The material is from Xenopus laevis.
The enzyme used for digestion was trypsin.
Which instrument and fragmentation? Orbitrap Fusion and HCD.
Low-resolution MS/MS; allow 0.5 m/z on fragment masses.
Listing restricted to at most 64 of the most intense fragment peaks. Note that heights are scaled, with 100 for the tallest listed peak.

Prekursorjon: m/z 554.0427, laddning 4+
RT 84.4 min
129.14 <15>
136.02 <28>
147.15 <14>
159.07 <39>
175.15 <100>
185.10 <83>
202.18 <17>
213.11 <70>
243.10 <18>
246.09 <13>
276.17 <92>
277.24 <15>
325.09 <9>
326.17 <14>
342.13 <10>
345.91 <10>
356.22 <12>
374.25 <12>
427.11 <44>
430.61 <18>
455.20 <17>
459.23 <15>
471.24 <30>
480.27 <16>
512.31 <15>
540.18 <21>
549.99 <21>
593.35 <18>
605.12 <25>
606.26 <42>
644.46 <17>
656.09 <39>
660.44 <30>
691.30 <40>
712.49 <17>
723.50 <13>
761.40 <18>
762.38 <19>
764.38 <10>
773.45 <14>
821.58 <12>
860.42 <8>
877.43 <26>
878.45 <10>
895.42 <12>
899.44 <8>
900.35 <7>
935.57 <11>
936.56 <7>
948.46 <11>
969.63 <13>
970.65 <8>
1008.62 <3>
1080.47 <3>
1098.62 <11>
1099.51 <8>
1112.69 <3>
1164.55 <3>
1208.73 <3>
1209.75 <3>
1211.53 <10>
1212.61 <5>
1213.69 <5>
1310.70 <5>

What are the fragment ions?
{"147.15": "y1 +K", "246.09": "y2 +V", "512.31": "y4 +HE", "969.63": "y8", "1098.62": "y9 +E", "1211.53": "y10 +L", "606.26": "y10++", "1310.70": "y11 +V", "656.09": "y11++", "712.49": "y12++ +L", "821.58": "y14++ +SM", "935.57": "y16++ +DL", "202.18": "b2 +NS", "459.23": "b5 +AAD", "129.14": "y1-H2O", "1080.47": "y9-H2O", "185.10": "b2-NH3", "326.17": "b4-H2O", "762.38": "a8", "970.65": "y8 M+1", "1099.51": "y9 M+1", "1212.61": "y10 M+1"}

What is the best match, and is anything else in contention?
NSAADLSMLVLESLEKHEVK
Confidence in the match: 0.99